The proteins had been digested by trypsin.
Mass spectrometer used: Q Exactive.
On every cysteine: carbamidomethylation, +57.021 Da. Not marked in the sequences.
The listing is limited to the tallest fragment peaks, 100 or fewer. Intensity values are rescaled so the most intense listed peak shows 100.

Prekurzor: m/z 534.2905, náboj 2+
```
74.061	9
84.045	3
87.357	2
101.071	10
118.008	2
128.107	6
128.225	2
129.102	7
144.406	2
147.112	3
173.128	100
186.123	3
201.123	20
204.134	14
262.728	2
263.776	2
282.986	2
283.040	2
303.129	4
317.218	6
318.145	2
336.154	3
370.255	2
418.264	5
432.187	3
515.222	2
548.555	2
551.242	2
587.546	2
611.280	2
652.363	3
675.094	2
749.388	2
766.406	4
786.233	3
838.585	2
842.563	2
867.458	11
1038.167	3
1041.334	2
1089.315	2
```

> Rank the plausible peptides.
TVTNSFTIGK
Match confidence: 99%

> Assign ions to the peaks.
[(147.112, "y(1)"), (204.134, "y(2)"), (317.218, "y(3)"), (418.264, "y(4)"), (652.363, "y(6)"), (766.406, "y(7)"), (867.458, "y(8)"), (201.123, "b(2)"), (129.102, "y(1)-H2O"), (186.123, "y(2)-H2O"), (749.388, "y(7)-NH3"), (74.061, "a(1)"), (173.128, "a(2)"), (303.129, "internal TNS"), (318.145, "internal SFT-H2O"), (336.154, "internal SFT")]

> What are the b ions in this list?
b2.

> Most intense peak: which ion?
The peak at m/z 173.128 is a(2): the first 2 residues (TV), charge 1+, minus CO.

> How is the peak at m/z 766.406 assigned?
The ion y(7) gives the peak at m/z 766.406; it corresponds to the last 7 residues (NSFTIGK), charge 1+.

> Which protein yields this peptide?
Fatty acid binding protein 10a, liver basic (fabp10a, A0A671W918), residues 58 to 67; the same sequence is also encoded elsewhere (other genes: 1).